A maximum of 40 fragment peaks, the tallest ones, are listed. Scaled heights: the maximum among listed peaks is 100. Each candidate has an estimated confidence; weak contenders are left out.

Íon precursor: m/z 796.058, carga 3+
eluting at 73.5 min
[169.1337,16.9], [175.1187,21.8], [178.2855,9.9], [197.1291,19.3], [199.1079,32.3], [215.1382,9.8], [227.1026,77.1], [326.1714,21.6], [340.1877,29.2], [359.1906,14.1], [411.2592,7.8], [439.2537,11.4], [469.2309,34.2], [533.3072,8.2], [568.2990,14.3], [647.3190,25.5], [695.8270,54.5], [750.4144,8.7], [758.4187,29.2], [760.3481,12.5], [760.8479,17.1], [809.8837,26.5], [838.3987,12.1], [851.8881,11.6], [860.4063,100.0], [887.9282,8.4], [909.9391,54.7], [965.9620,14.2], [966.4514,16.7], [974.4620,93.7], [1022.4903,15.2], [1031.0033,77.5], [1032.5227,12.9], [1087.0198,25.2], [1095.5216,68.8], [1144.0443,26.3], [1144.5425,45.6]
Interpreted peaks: 175.1187 y1 +R, 533.3072 y5, 758.4187 y7 +PQ, 760.3481 y14++, 809.8837 y15++ +V, 860.4063 y16++ +T, 909.9391 y17++ +V, 974.4620 y18++ +E, 1031.0033 y19++ +I, 1095.5216 y20++ +E, 1144.0443 y21++ +P, 197.1291 b2 +VP, 326.1714 b3 +E, 439.2537 b4 +I, 568.2990 b5 +E, 647.3190 y12-H2O++, 851.8881 y16-NH3++, 1022.4903 y19-NH3++, 1087.0198 y20-NH3++, 169.1337 a2, 411.2592 a4, 199.1079 internal-PE-CO, 227.1026 internal-PE, 340.1877 internal-PEI, 359.1906 internal-TSAV, 469.2309 internal-PEIE, 760.8479 y14++ isotope, 1144.5425 y21++ isotope
Peptide: VPEIEVTVEGPNNNNPQTSAVR, carrying a sodium ion in place of a proton (+21.982 Da) at an undetermined site (confidence 90%)
Protein match: General transcription factor II-I (GTF2I, P78347)
Position in protein: 681-702
Observed mass: 2385.152 Da

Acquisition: The analysed material came from Homo sapiens. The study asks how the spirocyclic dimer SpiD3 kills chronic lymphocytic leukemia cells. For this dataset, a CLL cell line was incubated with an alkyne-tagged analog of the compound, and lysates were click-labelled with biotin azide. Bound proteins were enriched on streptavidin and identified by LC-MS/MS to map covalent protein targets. Recorded for this sample: strain: OSU-CLL; material: cells; treatment: alkyne-tagged analog 19; time: 2 h; extract: click-chemistry biotin azide streptavidin pull-down, tryptic digest. The proteins were cleaved with trypsin. Instrument = Orbitrap Fusion Lumos; fragmentation = HCD.